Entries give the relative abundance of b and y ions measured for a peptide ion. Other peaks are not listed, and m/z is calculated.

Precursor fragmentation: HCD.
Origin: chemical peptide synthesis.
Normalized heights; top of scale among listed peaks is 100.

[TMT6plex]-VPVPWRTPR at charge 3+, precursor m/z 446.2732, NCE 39
329.239/100 [b1]
504.791/44 [y8 2+]
525.360/29 [b3]
406.730/19 [y6 2+]
175.119/11 [y1]
426.291/8 [b2]
272.172/7 [y2]
373.219/7 [y3]
812.453/5 [y6]
456.264/2 [y7 2+]
581.850/2 [b8 2+]
1008.574/2 [y8]

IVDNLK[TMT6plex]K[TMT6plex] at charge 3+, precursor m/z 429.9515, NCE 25
538.347/100 [y5 2+]
587.882/26 [y6 2+]
480.834/17 [y4 2+]
367.270/14 [y2 2+]
213.160/9 [b2]
376.276/9 [y1]
423.812/6 [y3 2+]
328.187/1 [b3]

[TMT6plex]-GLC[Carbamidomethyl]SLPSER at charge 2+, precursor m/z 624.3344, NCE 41
175.119/100 [y1]
647.338/88 [b4]
760.422/39 [b5]
560.306/38 [b3]
488.246/36 [y4]
287.192/31 [b1]
400.276/22 [b2]
848.393/13 [y7]
688.362/11 [y6]
601.330/10 [y5]
304.162/8 [y2]
961.477/6 [y8]
944.507/5 [b7]
391.194/3 [y3]
857.475/2 [b6]

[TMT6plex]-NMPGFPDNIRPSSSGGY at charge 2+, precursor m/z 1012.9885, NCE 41
344.213/100 [b1]
475.254/25 [b2]
1037.501/11 [y10]
654.273/9 [y7]
629.328/7 [b4]
776.396/6 [b5]
182.081/4 [y1]
239.103/3 [y2]
1249.581/3 [y12]
296.124/2 [y3]
810.374/2 [y8]
923.458/2 [y9]
988.476/2 [b7]
1102.519/2 [b8]
383.156/1 [y4]
572.306/1 [b3]

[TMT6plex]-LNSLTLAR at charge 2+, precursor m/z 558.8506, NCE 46
175.119/100 [y1]
544.329/49 [b3]
657.413/30 [b4]
758.461/24 [b5]
343.254/23 [b1]
457.297/23 [b2]
774.447/11 [y7]
246.156/9 [y2]
460.288/7 [y4]
660.404/6 [y6]
359.240/5 [y3]
573.372/4 [y5]
287.190/2 [y5 2+]
871.545/2 [b6]

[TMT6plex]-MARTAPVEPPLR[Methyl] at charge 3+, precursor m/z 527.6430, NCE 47
189.135/100 [y1]
496.324/99 [y4]
543.302/58 [b8 2+]
294.678/29 [b3 2+]
478.781/29 [b7 2+]
380.720/28 [b5 2+]
361.211/24 [b1]
399.271/19 [y3]
432.248/19 [b2]
429.247/17 [b6 2+]
591.829/14 [b9 2+]
821.488/13 [y7]
625.367/10 [y5]
345.202/9 [b4 2+]
313.187/8 [y5 2+]
724.435/7 [y6]
760.434/7 [b5]
302.219/6 [y2]
248.666/4 [y4 2+]
892.525/4 [y8]
1085.598/4 [b8]
588.349/2 [b3]
689.397/2 [b4]
993.573/2 [y9]
200.139/1 [y3 2+]
857.486/1 [b6]

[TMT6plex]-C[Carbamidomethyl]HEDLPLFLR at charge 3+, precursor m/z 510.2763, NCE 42
386.168/100 [b4 2+]
645.408/47 [y5]
527.260/31 [b2]
264.134/30 [b2 2+]
390.201/30 [b1]
175.119/26 [y1]
328.655/26 [b3 2+]
548.355/22 [y4]
771.329/22 [b4]
435.271/21 [y3]
758.492/8 [y6]
323.208/5 [y5 2+]
656.302/5 [b3]
288.203/4 [y2]
442.710/4 [b5 2+]
873.519/3 [y7]
491.237/2 [b6 2+]
884.413/1 [b5]
1002.562/1 [y8]

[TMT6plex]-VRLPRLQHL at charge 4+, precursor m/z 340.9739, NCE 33
364.912/100 [b7 3+]
546.864/96 [b7 2+]
243.174/62 [b2 2+]
132.102/47 [y1]
284.531/44 [b5 3+]
482.835/43 [b6 2+]
426.292/26 [b5 2+]
410.598/25 [b8 3+]
329.239/18 [b1]
269.161/15 [y2]
299.716/15 [b3 2+]
322.225/11 [b6 3+]
382.232/10 [y6 2+]
485.340/6 [b2]
695.477/5 [b4]
348.242/3 [b4 2+]
763.457/3 [y6]

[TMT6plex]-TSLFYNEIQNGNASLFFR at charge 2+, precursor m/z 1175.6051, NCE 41
418.250/100 [b2]
531.334/76 [b3]
678.402/58 [b4]
331.218/45 [b1]
175.119/36 [y1]
841.466/25 [b5]
955.509/22 [b6]
1084.551/21 [b7]
911.473/17 [y8]
469.256/13 [y3]
322.187/11 [y2]
740.409/11 [y6]
1153.575/11 [y10]
1266.659/11 [y11]
1025.516/8 [y9]
1325.694/8 [b9]

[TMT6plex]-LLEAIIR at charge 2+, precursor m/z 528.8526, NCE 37
175.119/100 [y1]
656.418/99 [b4]
769.502/85 [b5]
585.381/45 [b3]
714.451/36 [y6]
343.254/33 [b1]
472.324/32 [y4]
882.586/22 [b6]
456.338/20 [b2]
601.367/13 [y5]
288.203/6 [y2]
401.287/3 [y3]

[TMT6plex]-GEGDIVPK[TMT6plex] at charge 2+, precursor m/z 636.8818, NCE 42
473.328/100 [y2]
588.283/96 [b4]
701.367/42 [b5]
800.435/37 [b6]
376.276/14 [y1]
416.234/10 [b2]
572.397/10 [y3]
287.192/7 [b1]
685.481/6 [y4]
473.256/5 [b3]